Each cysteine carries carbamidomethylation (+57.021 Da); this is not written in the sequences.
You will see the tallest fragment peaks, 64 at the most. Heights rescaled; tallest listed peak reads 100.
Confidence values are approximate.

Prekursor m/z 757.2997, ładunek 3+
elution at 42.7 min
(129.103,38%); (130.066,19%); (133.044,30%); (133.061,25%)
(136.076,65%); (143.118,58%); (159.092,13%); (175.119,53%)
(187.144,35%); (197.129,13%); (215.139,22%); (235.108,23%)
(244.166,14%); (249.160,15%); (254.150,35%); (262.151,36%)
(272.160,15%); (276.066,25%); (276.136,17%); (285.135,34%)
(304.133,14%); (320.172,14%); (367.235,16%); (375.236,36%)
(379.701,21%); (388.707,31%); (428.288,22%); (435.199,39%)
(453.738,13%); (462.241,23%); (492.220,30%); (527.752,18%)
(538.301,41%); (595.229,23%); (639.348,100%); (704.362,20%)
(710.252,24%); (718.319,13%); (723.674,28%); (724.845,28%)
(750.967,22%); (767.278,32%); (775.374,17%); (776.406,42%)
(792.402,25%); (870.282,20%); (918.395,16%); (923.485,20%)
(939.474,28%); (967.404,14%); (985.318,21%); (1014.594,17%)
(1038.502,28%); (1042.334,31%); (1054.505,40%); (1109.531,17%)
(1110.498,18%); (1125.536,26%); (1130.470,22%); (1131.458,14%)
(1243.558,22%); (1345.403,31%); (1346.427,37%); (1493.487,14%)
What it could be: no reliable match

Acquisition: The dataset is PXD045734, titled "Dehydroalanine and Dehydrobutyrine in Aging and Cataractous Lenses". The sample material stems from Homo sapiens. Experimental condition: material: lens fiber cells; extract: urea-insoluble fraction; lens region: inner nucleus. Protease for the digest: trypsin. MS/MS on Q Exactive, fragmentation by HCD.